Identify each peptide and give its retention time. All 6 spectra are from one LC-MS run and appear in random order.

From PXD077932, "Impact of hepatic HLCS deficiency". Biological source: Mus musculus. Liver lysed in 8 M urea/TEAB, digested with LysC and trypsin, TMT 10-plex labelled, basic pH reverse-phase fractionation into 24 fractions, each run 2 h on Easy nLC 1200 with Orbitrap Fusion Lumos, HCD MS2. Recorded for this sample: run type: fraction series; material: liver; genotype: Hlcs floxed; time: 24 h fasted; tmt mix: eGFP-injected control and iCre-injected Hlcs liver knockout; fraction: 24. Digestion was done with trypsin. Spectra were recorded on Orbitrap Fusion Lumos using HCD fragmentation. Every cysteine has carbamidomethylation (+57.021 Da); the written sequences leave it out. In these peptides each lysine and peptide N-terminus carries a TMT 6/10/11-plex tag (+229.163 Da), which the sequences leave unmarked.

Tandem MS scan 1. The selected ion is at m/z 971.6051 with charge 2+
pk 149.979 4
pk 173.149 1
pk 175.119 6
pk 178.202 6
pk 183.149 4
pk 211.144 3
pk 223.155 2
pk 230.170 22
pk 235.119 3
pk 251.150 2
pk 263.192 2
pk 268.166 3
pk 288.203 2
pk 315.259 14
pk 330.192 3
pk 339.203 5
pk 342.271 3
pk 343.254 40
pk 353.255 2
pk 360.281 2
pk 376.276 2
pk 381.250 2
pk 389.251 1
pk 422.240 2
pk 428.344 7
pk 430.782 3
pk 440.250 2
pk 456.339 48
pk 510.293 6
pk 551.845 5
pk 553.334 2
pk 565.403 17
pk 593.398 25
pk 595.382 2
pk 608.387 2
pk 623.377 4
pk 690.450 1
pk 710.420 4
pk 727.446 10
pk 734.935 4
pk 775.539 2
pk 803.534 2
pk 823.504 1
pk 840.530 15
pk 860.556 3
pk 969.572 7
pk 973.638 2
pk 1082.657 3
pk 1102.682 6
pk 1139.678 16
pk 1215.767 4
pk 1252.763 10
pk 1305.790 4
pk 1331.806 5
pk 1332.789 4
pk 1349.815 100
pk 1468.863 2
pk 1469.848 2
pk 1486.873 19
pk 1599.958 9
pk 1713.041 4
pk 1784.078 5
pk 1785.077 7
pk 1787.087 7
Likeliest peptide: LLHPLGIELPLQTLR - confident, 99%
Peak assignments: 1349.815 = y12, 456.339 = b2, 343.254 = b1, 593.398 = b3, 230.170 = cleaved tag, 1486.873 = y13, 565.403 = a3, 1139.678 = y10, 840.530 = y7, 315.259 = a1, 1252.763 = y11, 727.446 = y6, 1599.958 = y14, 428.344 = a2, 969.572 = y8, 1102.682 = b8, 510.293 = int PLGIE, 175.119 = y1, 1331.806 = y12-H2O, 551.845 = b8 2+, 339.203 = int PLQ, 623.377 = int PLGIEL, 1215.767 = b9, 710.420 = y6-NH3, 1332.789 = y12-NH3, 183.149 = int PL-CO, 734.935 = y13-H2O 2+, 211.144 = int PL, 1082.657 = y9, 268.166 = int PLG, 235.119 = int HP, 860.556 = b6, 440.250 = int PLQT, 381.250 = int PLGI, 1468.863 = y13-H2O, 553.334 = int PLQTL, 251.150 = int LH, 803.534 = b5, 973.638 = b7, 608.387 = b9 2+, 288.203 = y2, 775.539 = a5, 1469.848 = y13-NH3, 223.155 = int LH-CO, 823.504 = y7-NH3, 389.251 = y3, 690.450 = b4
Eluted at 71.8 min

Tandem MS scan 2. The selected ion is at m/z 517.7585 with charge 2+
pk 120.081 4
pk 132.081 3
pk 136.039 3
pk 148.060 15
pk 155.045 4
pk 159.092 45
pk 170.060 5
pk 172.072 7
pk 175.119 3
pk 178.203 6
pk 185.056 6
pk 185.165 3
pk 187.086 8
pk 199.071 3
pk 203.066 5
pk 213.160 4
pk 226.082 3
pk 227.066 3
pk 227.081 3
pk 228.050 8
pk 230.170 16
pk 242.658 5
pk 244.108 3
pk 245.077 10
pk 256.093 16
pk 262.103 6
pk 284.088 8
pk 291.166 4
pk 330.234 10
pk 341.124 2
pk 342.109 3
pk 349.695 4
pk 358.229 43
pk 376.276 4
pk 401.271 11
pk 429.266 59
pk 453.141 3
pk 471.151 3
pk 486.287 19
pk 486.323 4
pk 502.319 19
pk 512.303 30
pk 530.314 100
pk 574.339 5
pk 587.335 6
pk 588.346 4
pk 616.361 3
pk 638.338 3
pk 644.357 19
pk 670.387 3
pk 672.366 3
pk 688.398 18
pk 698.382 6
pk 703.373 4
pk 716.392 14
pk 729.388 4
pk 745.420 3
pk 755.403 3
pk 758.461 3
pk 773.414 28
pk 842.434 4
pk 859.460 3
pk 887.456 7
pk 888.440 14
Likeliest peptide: QATWGNE - confident, 99%
Peak assignments: 530.314 = b3, 429.266 = b2, 159.092 = immonium W, 358.229 = b1, 512.303 = b3-H2O, 773.414 = b5, 502.319 = a3, 688.398 = a4, 230.170 = cleaved tag, 148.060 = y1, 716.392 = b4, 401.271 = a2, 330.234 = a1, 245.077 = y2-NH3, 172.072 = int GN, 887.456 = b6, 262.103 = y2, 698.382 = b4-H2O, 755.403 = b5-H2O, 244.108 = int WG, 745.420 = a5, 859.460 = a6
Eluted at 38.9 min

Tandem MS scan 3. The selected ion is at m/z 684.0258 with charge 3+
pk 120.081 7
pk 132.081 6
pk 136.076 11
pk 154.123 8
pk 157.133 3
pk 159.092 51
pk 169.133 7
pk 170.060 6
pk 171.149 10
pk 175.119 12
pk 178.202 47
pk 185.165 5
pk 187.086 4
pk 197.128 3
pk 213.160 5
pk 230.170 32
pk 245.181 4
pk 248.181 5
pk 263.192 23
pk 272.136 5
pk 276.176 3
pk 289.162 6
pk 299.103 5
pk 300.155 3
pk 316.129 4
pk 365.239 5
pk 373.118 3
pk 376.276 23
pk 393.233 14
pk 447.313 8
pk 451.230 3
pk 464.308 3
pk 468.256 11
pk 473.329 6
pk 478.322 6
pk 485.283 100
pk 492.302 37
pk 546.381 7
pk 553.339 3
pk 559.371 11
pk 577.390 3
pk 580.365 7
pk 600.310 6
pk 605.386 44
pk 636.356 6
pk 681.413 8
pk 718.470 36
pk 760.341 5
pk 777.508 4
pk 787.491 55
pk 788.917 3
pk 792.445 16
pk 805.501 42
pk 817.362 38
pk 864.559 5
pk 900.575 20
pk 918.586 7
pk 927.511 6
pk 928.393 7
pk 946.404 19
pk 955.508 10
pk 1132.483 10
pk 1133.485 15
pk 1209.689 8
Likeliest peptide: YVLLSIWEGCDPVNR - confident, 99%
Peak assignments: 485.283 = y4, 787.491 = b5-H2O, 159.092 = immonium W, 605.386 = b3, 805.501 = b5, 817.362 = y7, 492.302 = b2, 718.470 = b4, 230.170 = cleaved tag, 900.575 = b6-H2O, 946.404 = y8, 393.233 = b1, 175.119 = y1, 468.256 = y4-NH3, 136.076 = immonium Y, 1132.483 = y9, 928.393 = y8-H2O, 918.586 = b6, 169.133 = int PV-CO, 600.310 = y5, 289.162 = y2, 365.239 = a1, 213.160 = int VL, 272.136 = y2-NH3, 185.165 = int VL-CO, 760.341 = y6, 777.508 = a5, 316.129 = int WE, 373.118 = int CDP, 197.128 = int PV, 577.390 = a3, 464.308 = a2
Eluted at 76.0 min

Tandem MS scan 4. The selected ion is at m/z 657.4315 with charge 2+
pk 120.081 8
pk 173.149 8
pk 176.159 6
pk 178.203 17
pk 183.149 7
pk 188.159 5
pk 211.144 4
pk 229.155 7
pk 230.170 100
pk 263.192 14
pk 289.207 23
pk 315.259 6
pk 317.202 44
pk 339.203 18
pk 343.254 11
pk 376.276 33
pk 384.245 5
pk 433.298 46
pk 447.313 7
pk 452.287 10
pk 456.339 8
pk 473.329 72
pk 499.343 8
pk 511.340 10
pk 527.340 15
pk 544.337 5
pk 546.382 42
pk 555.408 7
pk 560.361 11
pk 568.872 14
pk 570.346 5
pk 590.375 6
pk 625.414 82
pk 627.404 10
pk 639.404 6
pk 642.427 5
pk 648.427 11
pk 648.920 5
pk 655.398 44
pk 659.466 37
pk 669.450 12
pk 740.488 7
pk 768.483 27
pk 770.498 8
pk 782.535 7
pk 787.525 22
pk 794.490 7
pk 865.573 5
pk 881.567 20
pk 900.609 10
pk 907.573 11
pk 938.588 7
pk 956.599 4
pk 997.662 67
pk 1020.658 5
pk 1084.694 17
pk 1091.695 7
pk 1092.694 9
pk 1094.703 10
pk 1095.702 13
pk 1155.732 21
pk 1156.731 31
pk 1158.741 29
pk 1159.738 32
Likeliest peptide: SPLQLLGK - confident, 99%
Peak assignments: 230.170 = cleaved tag, 997.662 = y7, 433.298 = y2, 317.202 = b1, 655.398 = b4, 546.382 = y3, 659.466 = y4, 376.276 = y1, 768.483 = b5, 289.207 = a1, 787.525 = y5, 881.567 = b6, 339.203 = int PLQ, 527.340 = b3, 648.427 = prec-H2O 2+, 452.287 = int PLQL, 627.404 = a4, 900.609 = y6, 770.498 = y5-NH3, 740.488 = a5, 183.149 = int PL-CO, 938.588 = b7, 648.920 = prec-NH3 2+, 211.144 = int PL
Eluted at 65.6 min

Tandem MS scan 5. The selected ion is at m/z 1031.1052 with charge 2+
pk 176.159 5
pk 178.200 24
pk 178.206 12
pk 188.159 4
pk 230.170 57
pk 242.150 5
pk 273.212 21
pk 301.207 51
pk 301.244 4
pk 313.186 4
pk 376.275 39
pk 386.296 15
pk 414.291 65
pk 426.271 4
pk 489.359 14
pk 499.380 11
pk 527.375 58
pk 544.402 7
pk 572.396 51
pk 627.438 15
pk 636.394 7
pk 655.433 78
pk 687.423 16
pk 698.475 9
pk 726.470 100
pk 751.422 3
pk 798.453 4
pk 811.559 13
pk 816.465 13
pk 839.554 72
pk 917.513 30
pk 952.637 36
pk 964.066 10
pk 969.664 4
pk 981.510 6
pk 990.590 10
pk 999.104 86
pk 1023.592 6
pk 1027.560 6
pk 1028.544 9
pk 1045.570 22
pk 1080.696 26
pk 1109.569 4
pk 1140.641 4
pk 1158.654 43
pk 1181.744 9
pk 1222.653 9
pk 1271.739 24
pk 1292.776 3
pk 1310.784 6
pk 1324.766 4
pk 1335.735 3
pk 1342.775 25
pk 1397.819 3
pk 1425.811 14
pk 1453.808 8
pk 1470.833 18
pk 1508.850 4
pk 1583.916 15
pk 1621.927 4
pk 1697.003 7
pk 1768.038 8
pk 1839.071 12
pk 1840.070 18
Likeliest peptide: ALLQAILQTEDM[+15.9949]LK - confident, 99%
Peak assignments: 726.470 = b5, 999.104 = prec-CH4SO 2+, 655.433 = b4, 839.554 = b6, 414.291 = b2, 527.375 = b3, 230.170 = cleaved tag, 301.207 = b1, 572.396 = y3-CH4SO, 1158.654 = y8-CH4SO, 376.275 = y1, 952.637 = b7, 917.513 = y6-CH4SO, 1080.696 = b8, 1342.775 = y10-CH4SO, 1271.739 = y9-CH4SO, 1045.570 = y7-CH4SO, 273.212 = a1, 1470.833 = y11-CH4SO, 687.423 = y4-CH4SO, 627.438 = a4, 1583.916 = y12-CH4SO, 386.296 = a2, 1425.811 = b11, 489.359 = y2, 816.465 = y5-CH4SO, 811.559 = a6, 499.380 = a3, 1222.653 = y8, 698.475 = a5, 1181.744 = b9, 636.394 = y3, 1697.003 = y13-CH4SO, 981.510 = y6, 1310.784 = b10, 242.150 = int LQ, 426.271 = int LLQA, 1508.850 = b12-CH4SO, 1109.569 = y7, 313.186 = int LQA, 1621.927 = b13-CH4SO, 751.422 = y4, 1335.735 = y9, 1292.776 = b10-H2O, 1397.819 = a11
Eluted at 80.8 min

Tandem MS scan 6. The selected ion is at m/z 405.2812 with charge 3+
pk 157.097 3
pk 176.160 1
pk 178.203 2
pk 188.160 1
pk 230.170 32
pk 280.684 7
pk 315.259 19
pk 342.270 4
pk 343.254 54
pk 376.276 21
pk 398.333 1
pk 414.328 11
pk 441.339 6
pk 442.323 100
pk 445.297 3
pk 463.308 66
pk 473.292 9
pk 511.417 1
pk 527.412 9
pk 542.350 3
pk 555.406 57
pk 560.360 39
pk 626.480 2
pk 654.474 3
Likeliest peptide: IVLVPSK - fairly confident, 85% / LVLVPSK - doubtful, 10%
Leucine and isoleucine cannot be told apart here.
Peak assignments for the leading candidate: 442.323 = b2, 463.308 = y2, 555.406 = b3, 343.254 = b1, 560.360 = y3, 230.170 = cleaved tag, 376.276 = y1, 315.259 = a1, 414.328 = a2, 527.412 = a3, 280.684 = y3 2+, 654.474 = b4, 445.297 = y2-H2O, 542.350 = y3-H2O, 626.480 = a4
Eluted at 58.6 min